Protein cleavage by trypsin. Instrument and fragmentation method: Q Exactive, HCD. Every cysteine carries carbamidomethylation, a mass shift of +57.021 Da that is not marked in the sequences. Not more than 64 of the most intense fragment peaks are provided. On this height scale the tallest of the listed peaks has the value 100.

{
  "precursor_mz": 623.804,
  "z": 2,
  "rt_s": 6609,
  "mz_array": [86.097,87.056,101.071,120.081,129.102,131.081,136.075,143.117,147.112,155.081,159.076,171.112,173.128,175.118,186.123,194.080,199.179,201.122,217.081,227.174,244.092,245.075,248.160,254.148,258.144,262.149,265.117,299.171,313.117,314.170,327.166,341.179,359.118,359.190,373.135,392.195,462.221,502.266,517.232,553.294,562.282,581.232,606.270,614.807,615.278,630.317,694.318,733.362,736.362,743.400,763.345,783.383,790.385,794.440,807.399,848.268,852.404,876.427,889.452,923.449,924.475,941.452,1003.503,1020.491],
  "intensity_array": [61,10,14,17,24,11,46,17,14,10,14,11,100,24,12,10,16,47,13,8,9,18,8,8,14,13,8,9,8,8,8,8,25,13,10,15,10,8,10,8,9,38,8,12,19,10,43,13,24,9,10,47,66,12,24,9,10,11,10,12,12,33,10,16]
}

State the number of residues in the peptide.
A total of 12 residues.

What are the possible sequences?
ADGPVLIGM(+15.99)DSR
Match probability: 99%
Other possibilities: none

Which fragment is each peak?
immonium L/I = 86.097, a2 = 159.076, y1 = 175.118, b3 = 244.092, int GPV = 254.148, y2 = 262.149, y9++ = 502.266, y5-CH4SO = 517.232, b6 = 553.294, y5 = 581.232, y6-CH4SO = 630.317, y6 = 694.318, y7-CH4SO = 743.400, y7 = 807.399

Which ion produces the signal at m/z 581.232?
Identity of m/z 581.232: y5 - the last 5 residues (GMDSR), charge 1+.

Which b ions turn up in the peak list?
b3 and b6.

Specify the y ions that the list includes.
y1, y2, y5, y6, y7 and y9.